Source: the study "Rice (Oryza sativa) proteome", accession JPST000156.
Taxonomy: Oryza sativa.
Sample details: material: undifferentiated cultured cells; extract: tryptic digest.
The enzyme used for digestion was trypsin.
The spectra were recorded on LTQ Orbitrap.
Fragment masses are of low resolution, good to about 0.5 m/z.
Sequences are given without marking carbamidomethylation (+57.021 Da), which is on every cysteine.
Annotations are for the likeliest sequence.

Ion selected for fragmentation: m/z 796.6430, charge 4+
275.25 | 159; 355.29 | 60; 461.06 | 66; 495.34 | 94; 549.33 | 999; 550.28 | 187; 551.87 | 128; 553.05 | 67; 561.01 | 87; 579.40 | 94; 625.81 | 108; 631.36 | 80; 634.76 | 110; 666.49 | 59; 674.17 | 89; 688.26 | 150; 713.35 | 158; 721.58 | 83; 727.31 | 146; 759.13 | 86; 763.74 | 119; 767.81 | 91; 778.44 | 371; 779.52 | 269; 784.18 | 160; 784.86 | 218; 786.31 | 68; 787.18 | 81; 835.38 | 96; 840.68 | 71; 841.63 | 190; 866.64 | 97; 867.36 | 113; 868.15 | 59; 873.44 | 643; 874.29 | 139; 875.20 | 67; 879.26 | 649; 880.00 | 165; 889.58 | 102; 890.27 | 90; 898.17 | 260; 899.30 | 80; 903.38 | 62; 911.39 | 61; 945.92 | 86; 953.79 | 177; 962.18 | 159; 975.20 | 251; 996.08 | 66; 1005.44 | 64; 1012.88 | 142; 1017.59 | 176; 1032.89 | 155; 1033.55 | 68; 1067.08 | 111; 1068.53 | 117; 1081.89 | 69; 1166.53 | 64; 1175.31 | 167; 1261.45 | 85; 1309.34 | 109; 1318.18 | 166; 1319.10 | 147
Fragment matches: 355.29: y3 | 549.33: y5 | 275.25: y5(2+) | 721.58: y7 | 778.44: y8 | 835.38: y9 | 1261.45: y13 | 631.36: y13(2+) | 1032.89: y19(2+) | 975.20: y28(3+) | 461.06: b9(2+) | 561.01: b11(2+) | 727.31: b13(2+) | 841.63: b15(2+) | 898.17: b16(2+) | 962.18: b17(2+) | 674.17: b18(3+) | 1067.08: b19(2+) | 1175.31: b21(2+) | 1318.18: b25(2+) | 879.26: b25(3+) | 1033.55: y11-H2O | 903.38: b9-NH3 | 1309.34: b25-H2O(2+) | 550.28: y5 isotope
Sequences that fit:
* FNGGGHVNHSIFWNNLKPISEGGGDPPHAK - 0.99
Formula: C143H207N43O41
Calculated mass: 3182.5435 Da
Share of listed intensity explained: 50%
Bond coverage: 14 of 29
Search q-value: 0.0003
Precursor neutral mass: 3182.543 Da